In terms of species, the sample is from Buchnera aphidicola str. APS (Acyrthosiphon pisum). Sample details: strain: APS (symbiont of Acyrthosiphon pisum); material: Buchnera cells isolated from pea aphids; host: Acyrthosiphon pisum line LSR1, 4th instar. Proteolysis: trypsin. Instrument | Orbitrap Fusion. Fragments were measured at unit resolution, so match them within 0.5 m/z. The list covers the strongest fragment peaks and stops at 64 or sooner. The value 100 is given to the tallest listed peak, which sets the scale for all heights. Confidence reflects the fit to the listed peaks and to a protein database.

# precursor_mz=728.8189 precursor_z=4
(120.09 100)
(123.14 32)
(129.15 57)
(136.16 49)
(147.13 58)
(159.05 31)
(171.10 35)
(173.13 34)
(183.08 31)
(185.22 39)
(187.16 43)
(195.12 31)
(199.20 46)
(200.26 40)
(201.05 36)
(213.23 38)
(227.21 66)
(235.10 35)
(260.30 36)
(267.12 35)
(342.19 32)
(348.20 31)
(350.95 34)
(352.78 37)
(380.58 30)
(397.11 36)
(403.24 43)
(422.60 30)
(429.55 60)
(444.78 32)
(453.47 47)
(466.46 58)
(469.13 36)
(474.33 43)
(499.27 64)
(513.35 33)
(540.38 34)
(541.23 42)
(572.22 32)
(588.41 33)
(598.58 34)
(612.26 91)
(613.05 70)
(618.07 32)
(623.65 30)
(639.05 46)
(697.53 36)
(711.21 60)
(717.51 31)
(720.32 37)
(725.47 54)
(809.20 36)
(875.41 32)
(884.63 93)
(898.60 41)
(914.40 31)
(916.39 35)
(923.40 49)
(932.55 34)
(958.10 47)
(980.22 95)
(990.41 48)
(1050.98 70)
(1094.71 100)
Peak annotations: 147.13 (y1); 260.30 (y2); 932.55 (y7); 884.63 (y14 2+); 958.10 (y15 2+); 1050.98 (y17 2+); 1094.71 (y18 2+); 499.27 (b4); 612.26 (b5); 725.47 (b6); 129.15 (y1-H2O); 120.09 (imm F); 159.05 (imm W)
Rank 1: HMDDIISGEFSNEMMKDWENQDLK (0.90)
PTMs: none
Chemical formula: C123H186N32O44S3
Precursor mass error: +0.1 ppm
Matched intensity: 29%
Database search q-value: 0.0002
Protein match: Ketol-acid reductoisomerase (NADP(+)) (ilvC, P57655)
Measured neutral mass: 2911.246 Da
Order taken from the database: H1-D4, G8-E9, S11-D17, W18-D22